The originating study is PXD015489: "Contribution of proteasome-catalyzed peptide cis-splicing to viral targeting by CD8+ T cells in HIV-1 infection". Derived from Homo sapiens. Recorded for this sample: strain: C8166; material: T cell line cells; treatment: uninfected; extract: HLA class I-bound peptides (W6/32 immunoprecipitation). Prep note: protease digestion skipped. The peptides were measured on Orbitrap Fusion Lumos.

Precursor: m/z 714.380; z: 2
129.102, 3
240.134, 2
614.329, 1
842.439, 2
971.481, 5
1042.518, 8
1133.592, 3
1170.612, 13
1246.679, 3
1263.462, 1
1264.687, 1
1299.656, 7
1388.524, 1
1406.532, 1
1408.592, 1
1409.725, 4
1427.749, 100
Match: KEKAEEVYRLY, 99%
Modified residues: none
Formula: C65H102N16O20
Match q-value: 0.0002
Protein match: Charged multivesicular body protein 7 (CHMP7, Q8WUX9)
Position in protein: 157-167
Protein's organism: Homo sapiens
Measured neutral mass: 1426.745 Da
Residues the ladder does not order: E6-V7, Y8-R9
Assignments:
614.329,y4
842.439,y6
971.481,y7
1042.518,y8
1170.612,y9
1299.656,y10
1133.592,b9
1246.679,b10
240.134,b2-H2O
1427.749,p